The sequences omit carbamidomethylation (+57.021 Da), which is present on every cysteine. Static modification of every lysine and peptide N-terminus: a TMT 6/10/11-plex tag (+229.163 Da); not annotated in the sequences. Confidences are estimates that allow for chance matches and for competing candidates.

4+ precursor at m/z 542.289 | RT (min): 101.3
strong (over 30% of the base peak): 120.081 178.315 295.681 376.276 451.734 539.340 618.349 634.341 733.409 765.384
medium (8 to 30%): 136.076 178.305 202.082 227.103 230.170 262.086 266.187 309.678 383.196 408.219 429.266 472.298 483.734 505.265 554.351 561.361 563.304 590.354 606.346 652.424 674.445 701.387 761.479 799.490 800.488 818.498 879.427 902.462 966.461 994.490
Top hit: EFGAVCTPEFFLYK, probability 99%
Formula: C98[13C]8H154N18[15N]2O26S
Calculated mass: 2165.1273 Da
Cleavages seen: 8 of 13
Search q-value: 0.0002
Stretches of unproven order: E1-G3, C6-T7, P8-F10
Fragment matches: 120.081 is F immonium; 136.076 is Y immonium; 230.170 is cleaved tag; 376.276 is y1; 539.340 is y2; 563.304 is b3; 606.346 is a4; 634.341 is b4; 652.424 is y3; 733.409 is b5; 799.490 is y4; 994.490 is b7

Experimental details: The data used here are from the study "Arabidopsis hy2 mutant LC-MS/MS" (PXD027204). Sampled organism(s): Arabidopsis thaliana. Sample conditions: strain: Col-4; material: seedlings; genotype: wild type; medium: half-strength Murashige and Skoog, 1% sucrose, agar; fraction: 5. Protease for the digest: trypsin. How were the spectra acquired? On Orbitrap Fusion Lumos, using HCD.